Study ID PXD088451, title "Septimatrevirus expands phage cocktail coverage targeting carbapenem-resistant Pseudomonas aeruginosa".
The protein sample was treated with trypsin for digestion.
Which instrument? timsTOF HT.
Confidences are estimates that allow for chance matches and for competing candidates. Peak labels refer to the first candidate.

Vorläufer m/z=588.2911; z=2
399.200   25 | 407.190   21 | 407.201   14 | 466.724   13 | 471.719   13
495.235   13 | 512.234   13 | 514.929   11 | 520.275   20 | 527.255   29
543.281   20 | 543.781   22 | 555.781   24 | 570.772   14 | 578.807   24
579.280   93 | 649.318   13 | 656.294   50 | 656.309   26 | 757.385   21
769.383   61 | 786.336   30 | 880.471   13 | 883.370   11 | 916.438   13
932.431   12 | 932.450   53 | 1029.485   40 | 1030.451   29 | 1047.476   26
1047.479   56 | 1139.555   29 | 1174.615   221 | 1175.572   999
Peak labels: 399.200: y3 | 407.190: b3 | 466.724: y7++ | 520.275: b4 | 527.255: y4 | 579.280: p-H2O++ | 649.318: b5 | 656.294: y5 | 769.383: y6 | 932.450: y7 | 1030.451: y8-NH3 | 1047.476: y8 | 1175.572: p
Call: KDYLEQHDK 0.99
Modified residues: none
Chemical formula: C51H78N14O18
Intensity explained: 69%
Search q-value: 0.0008
Residues whose order the peaks leave open: H7-K9